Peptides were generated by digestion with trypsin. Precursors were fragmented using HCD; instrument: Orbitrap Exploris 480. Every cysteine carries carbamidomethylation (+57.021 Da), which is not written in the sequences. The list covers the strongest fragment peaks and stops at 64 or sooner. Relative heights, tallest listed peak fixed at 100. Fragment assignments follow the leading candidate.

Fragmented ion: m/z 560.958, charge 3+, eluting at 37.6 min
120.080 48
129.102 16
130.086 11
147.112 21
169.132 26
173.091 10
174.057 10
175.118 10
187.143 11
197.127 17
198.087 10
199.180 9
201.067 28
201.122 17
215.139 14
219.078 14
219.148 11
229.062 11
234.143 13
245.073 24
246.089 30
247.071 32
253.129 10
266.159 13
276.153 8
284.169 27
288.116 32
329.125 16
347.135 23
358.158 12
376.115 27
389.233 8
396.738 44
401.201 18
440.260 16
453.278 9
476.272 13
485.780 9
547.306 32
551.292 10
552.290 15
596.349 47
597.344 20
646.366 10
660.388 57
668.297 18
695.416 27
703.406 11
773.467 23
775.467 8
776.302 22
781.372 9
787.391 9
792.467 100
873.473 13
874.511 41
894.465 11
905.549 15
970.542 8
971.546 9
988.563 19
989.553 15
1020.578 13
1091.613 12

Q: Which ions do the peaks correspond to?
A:
| m/z | ion |
|---|---|
| 792.47 | y8 |
| 596.35 | y6 |
| 396.74 | y8^2 |
| 247.07 | b2 |
| 288.12 | int. TAD |
| 376.12 | b3 |
| 695.42 | y7 |
| 284.17 | y2 |
| 776.30 | b7 |
| 147.11 | y1 |
| 401.20 | int. LTAD |
| 129.10 | y1-18 |
| 440.26 | y4 |
| 905.55 | y9 |
| 219.08 | a2 |
| 1020.58 | y10 |
| 266.16 | y2-18 |
| 1091.61 | y11 |
| 358.16 | int. DEL |
| 229.06 | b2-18 |
| 130.09 | y1-17 |
| 453.28 | y9^2 |

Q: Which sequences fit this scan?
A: MDELTADLPVGVGVHK
Certainty: high